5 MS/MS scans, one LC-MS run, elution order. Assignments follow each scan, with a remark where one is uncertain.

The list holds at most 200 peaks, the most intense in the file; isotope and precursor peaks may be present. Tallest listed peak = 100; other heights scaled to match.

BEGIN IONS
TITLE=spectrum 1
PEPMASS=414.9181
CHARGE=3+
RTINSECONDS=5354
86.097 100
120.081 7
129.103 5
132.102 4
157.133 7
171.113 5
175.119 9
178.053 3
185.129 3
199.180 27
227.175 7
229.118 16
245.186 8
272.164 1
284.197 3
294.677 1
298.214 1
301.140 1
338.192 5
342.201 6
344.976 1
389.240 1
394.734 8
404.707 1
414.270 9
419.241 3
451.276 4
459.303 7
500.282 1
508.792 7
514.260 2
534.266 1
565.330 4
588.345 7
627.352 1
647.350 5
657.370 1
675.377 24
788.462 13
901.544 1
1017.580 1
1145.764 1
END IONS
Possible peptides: {"LLDLLSEGVKR": "99%"}
Monoisotopic mass: 1241.7343 Da
Identified fragments:
* 86.097 = imm L/I
* 175.119 = y1
* 199.180 = a2
* 227.175 = b2
* 229.118 = internal LD
* 294.677 = y5^2
* 338.192 = y6^2
* 342.201 = b3
* 394.734 = y7^2
* 451.276 = y8^2
* 459.303 = y4
* 508.792 = y9^2
* 565.330 = y10^2
* 588.345 = y5
* 657.370 = y6-H2O
* 675.377 = y6
* 788.462 = y7
* 901.544 = y8

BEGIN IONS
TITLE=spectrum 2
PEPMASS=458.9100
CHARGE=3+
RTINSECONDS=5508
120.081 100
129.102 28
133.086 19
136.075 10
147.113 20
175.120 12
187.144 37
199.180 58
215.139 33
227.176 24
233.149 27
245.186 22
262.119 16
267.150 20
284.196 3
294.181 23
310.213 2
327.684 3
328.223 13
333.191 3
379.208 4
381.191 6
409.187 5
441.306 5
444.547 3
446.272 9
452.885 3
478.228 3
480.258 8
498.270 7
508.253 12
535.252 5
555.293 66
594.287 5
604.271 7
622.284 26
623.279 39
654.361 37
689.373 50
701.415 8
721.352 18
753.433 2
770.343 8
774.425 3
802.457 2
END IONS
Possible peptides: {"DKYGSAVVGGFFK": "90%"}
Monoisotopic mass: 1373.6980 Da
Identified fragments:
* 120.081 = imm F
* 129.102 = y1-H2O
* 136.075 = imm Y
* 147.113 = y1
* 262.119 = internal GGF
* 294.181 = y2
* 327.684 = y6^2
* 409.187 = internal GGFF
* 480.258 = y4-H2O
* 498.270 = y4
* 555.293 = y5
* 594.287 = a6
* 604.271 = b6-H2O
* 622.284 = b6
* 654.361 = y6
* 721.352 = b7
* 753.433 = y7

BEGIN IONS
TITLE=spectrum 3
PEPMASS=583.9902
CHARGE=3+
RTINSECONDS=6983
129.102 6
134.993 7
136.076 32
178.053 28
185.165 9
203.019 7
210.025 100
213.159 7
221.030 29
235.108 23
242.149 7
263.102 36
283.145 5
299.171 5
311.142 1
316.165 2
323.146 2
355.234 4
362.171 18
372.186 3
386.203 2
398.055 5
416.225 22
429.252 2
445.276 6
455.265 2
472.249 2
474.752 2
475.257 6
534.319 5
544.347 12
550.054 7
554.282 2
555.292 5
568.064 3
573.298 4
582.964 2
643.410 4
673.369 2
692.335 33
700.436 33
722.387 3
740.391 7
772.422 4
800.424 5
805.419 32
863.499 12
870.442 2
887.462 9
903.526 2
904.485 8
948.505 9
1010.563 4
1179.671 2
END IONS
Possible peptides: {"ISGQVSPAFYGVVQAVK": "90%"}
Monoisotopic mass: 1748.9461 Da
Identified fragments:
* 129.102 = y1-H2O
* 136.076 = imm Y
* 299.171 = internal VQA
* 316.165 = internal PAF
* 372.186 = internal SGQV
* 386.203 = b4
* 445.276 = y4
* 544.347 = y5
* 554.282 = b6-H2O
* 643.410 = y6
* 700.436 = y7
* 722.387 = b8-H2O
* 740.391 = b8
* 863.499 = y8
* 870.442 = b9-NH3
* 887.462 = b9
* 1010.563 = y9

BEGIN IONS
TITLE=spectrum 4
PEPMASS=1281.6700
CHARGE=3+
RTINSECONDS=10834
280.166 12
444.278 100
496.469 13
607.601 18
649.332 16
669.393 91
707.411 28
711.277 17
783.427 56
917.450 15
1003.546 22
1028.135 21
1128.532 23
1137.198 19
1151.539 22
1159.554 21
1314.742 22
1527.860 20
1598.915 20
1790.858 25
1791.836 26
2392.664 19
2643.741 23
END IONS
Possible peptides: {"VLAPFFEKAPSLIIAPDGSVLFEC(cam)IC(cam)NANPQPTVK": "60%", "another sequence or form": "40%"}
Identified fragments:
* 444.278 = y4
* 649.332 = internal PFFEK
* 669.393 = y6
* 707.411 = b13^2
* 783.427 = y7
* 1003.546 = b9
* 1128.532 = y10
* 1790.858 = y15

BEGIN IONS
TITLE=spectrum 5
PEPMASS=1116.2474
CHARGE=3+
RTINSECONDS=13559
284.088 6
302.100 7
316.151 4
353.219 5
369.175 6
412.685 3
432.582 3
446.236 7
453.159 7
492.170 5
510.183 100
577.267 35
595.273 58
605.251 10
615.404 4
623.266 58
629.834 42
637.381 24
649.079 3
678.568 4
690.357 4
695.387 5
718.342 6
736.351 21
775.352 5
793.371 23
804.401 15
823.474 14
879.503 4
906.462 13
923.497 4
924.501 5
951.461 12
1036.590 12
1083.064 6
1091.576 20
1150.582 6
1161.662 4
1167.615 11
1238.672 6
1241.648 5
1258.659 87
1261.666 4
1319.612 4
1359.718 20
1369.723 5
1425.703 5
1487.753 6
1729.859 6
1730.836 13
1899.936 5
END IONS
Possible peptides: {"QPEDGIIGLGWPALAVNQQTPPLFNLMNQGK": "90%"}
Monoisotopic mass: 3345.7180 Da
Identified fragments:
* 284.088 = internal EDG-H2O
* 302.100 = internal EDG
* 353.219 = internal PALA
* 446.236 = y4
* 453.159 = b4-NH3
* 510.183 = b5-NH3
* 577.267 = y5
* 623.266 = b6-NH3
* 629.834 = y11^2
* 690.357 = y6
* 736.351 = b7-NH3
* 793.371 = b8-NH3
* 804.401 = y7
* 906.462 = b9-NH3
* 923.497 = b9
* 924.501 = b9 M+1
* 951.461 = y8
* 1241.648 = y11-NH3
* 1258.659 = y11
* 1359.718 = y12
* 1487.753 = y13
* 1729.859 = y15
* 1899.936 = y17

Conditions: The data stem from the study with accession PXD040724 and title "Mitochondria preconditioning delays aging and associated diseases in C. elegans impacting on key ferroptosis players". Material from Caenorhabditis elegans was analysed. Sample conditions: material: whole worms; extract: tryptic digest of worm lysate. Proteins were cut into peptides with trypsin. MS instrument: Q Exactive.